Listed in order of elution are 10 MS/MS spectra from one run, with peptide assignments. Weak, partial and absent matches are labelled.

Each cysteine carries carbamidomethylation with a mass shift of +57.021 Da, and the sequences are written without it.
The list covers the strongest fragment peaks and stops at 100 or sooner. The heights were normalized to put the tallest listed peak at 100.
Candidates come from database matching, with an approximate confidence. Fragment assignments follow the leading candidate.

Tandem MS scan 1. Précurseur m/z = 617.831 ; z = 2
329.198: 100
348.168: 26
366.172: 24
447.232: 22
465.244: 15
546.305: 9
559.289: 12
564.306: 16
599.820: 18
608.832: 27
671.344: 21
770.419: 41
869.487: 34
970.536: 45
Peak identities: 329.198 y3; 348.168 b3-H2O; 366.172 b3; 447.232 b4-H2O; 465.244 b4; 546.305 b5-H2O; 564.306 b5; 608.832 prec-H2O++; 671.344 y6; 770.419 y7; 869.487 y8; 970.536 y9
Best candidate: [+27.9949]-VHTVVLNDPGR, probability 90%
Modifications: formylation on the N-terminus
Matched intensity: 93%

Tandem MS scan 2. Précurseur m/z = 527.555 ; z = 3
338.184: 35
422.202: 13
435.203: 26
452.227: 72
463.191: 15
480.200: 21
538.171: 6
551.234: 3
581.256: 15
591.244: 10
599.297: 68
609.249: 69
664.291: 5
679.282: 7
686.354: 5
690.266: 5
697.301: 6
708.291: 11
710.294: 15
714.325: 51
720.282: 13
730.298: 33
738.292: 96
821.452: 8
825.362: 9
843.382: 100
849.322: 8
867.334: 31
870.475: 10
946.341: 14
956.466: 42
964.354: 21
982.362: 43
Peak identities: none made
Best candidate: not identified

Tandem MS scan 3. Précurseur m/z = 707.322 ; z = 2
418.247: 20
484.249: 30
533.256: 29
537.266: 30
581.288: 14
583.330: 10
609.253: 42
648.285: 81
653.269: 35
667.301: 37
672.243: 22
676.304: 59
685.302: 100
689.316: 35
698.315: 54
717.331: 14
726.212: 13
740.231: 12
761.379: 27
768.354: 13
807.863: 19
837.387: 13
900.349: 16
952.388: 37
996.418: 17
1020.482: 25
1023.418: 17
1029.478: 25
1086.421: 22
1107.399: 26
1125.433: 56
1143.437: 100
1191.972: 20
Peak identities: 533.256 y5; 648.285 y6; 653.269 b6; 698.315 prec-H2O++; 761.379 y7; 900.349 y8; 996.418 b9; 1086.421 y10
Best candidate: LITADDLDDAAEK with an aluminium ion in place of three protons (+23.958 Da) (unlocalised), probability 90%

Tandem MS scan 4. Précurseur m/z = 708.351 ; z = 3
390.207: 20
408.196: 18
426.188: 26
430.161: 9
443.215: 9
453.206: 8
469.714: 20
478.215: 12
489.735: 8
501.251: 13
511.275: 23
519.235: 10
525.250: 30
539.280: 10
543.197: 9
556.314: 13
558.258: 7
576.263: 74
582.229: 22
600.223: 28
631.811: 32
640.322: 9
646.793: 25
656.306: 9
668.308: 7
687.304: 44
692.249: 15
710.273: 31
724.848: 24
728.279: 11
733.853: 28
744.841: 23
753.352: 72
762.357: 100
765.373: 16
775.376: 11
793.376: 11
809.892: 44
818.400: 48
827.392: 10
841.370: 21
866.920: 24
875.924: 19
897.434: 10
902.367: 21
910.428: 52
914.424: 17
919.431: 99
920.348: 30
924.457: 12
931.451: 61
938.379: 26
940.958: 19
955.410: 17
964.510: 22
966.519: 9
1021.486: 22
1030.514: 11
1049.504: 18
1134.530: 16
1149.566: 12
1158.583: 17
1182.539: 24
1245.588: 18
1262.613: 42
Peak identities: 390.207 y3; 478.215 y8++; 519.235 y9-NH3++; 539.280 b6-NH3; 543.197 y4; 556.314 b6; 600.223 y5; 640.322 b7-NH3; 646.793 y12-H2O++; 710.273 y6-H2O; 724.848 y14-H2O++; 728.279 y6; 733.853 y14++; 775.376 y15-H2O++; 841.370 y7; 938.379 y8-NH3; 955.410 y8; 1182.539 y11
Best candidate: AGISNLTGVQGAVNIQGEDQK + an aluminium ion in place of three protons (+23.958 Da) (site open), probability 40%; or something unlisted, probability 60%

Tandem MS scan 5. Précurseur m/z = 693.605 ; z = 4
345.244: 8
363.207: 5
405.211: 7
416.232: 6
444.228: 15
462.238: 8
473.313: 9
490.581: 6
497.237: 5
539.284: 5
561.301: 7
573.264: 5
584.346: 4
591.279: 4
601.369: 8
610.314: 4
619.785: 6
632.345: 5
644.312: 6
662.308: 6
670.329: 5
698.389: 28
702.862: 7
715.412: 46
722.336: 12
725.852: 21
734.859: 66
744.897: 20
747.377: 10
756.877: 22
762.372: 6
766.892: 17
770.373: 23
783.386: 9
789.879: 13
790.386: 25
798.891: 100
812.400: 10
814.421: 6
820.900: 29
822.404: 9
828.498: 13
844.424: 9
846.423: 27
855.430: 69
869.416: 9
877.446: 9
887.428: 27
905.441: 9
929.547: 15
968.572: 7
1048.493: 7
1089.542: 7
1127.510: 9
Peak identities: 444.228 b5-H2O; 462.238 b5; 473.313 y4; 561.301 b6; 584.346 y5-NH3; 601.369 y5; 632.345 b7; 698.389 y6-NH3; 715.412 y6; 747.377 b8; 756.877 y13++; 783.386 y14-H2O++; 812.400 y15-NH3++; 820.900 y15++; 828.498 y7; 877.446 y16++; 887.428 b10-H2O; 905.441 b10; 929.547 y8
Best candidate: GVSFAVADASILGAPVESM[+15.9949]TLNQQVVK and an aluminium ion in place of three protons (+23.958 Da), position not fixed by the fragments, probability 80%; or GVSFAVADASILGAP[+15.9949]VESMTLNQQVVK and an aluminium ion in place of three protons (+23.958 Da), position not fixed by the fragments, probability 10%
Same sequence; the site is what is uncertain.

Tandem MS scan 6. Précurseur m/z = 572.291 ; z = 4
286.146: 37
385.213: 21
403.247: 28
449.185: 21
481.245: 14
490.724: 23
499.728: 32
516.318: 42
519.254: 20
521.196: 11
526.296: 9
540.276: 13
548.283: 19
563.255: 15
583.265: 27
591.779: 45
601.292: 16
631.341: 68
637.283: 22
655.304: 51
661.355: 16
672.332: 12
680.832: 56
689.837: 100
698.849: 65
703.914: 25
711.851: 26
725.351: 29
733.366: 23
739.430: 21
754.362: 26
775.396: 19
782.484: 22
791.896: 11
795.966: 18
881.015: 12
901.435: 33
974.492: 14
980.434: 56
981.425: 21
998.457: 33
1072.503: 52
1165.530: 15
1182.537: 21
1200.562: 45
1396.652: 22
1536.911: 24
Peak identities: 286.146 y2-H2O; 385.213 y3-H2O; 499.728 y8-NH3++; 516.318 y4; 519.254 y19++++; 540.276 int. PVTAGN; 637.283 y5-H2O; 655.304 y5; 661.355 b6; 672.332 y12++; 711.851 y13-H2O++; 754.362 y6; 775.396 b7; 901.435 y7; 998.457 y8-NH3; 1072.503 y9
Best candidate: IVLDGYNAPVTAGNFVDLVER and an aluminium ion in place of three protons (+23.958 Da), position not fixed by the fragments, probability 40%; or something unlisted, probability 60%

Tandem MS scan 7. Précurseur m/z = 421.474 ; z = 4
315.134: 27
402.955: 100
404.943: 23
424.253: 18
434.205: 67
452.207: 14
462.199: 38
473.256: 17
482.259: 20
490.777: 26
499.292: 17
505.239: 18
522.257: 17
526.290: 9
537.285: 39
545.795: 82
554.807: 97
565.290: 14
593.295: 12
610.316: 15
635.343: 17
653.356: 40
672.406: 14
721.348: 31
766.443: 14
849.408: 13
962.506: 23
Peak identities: none made
Best candidate: unknown

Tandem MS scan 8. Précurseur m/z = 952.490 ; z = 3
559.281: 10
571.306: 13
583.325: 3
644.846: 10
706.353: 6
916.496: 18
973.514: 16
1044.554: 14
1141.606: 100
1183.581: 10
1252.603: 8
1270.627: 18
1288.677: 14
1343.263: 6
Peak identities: 559.281 y5; 571.306 y11++; 583.325 int. PAGPLF; 644.846 y12++; 706.353 y6; 916.496 y8; 973.514 y9; 1044.554 y10; 1141.606 y11; 1183.581 b12; 1252.603 b13-H2O; 1270.627 b13; 1288.677 y12
Best candidate: LGDPSVATVEDVSPTVFPAGPLFPTEGR, probability 90%
Modifications: none
Matched intensity: 97%

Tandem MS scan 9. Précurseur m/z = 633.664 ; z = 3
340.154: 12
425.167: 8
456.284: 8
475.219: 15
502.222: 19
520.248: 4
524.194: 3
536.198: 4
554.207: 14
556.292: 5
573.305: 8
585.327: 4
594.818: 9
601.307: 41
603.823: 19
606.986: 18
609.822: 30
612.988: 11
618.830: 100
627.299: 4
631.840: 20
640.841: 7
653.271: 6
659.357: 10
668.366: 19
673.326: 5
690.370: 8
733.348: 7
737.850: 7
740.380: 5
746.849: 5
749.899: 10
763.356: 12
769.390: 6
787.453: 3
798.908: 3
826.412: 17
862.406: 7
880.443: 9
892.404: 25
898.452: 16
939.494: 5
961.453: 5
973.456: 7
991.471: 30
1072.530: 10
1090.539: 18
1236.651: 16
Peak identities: 340.154 b3-NH3; 456.284 y4-H2O; 475.219 int. DYVP; 502.222 b4-H2O; 520.248 b4; 601.307 b5-H2O; 627.299 y5; 631.840 y12-H2O++; 640.841 y12++; 690.370 y13++; 740.380 y6; 769.390 b7-H2O; 880.443 y8-H2O; 898.452 y8
Best candidate: QLDYVPATISALEEVVK, carrying an aluminium ion in place of three protons (+23.958 Da) at an undetermined site, probability 40%; or something unlisted, probability 60%

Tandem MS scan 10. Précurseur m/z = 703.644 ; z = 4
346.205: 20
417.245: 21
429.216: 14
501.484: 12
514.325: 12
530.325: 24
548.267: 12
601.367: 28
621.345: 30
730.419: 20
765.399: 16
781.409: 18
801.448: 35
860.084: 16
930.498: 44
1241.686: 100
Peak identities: 346.205 y3; 417.245 y4; 429.216 int. LWE; 514.325 b5; 530.325 y5; 601.367 y6; 621.345 y12++; 730.419 y7; 801.448 y8; 930.498 y9; 1241.686 y12
Best candidate: IVTSLLAETTLLWEPTLEAEALAAQK, probability 90%
Modifications: none
Matched intensity: 83%

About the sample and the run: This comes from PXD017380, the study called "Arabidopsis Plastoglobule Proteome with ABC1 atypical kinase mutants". In terms of species, the sample is from Arabidopsis thaliana. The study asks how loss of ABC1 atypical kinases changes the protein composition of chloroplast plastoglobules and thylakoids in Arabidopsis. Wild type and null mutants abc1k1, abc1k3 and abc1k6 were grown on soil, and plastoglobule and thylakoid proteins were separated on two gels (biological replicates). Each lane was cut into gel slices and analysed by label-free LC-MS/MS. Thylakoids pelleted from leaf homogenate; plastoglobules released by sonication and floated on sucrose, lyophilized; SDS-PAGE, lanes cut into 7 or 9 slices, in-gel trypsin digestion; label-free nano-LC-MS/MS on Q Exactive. Conditions of this sample: strain: Col-0; time: 2.5 weeks growth; medium: soil, 16 hour photoperiod. Digestion enzyme: trypsin. Instrument | Q Exactive.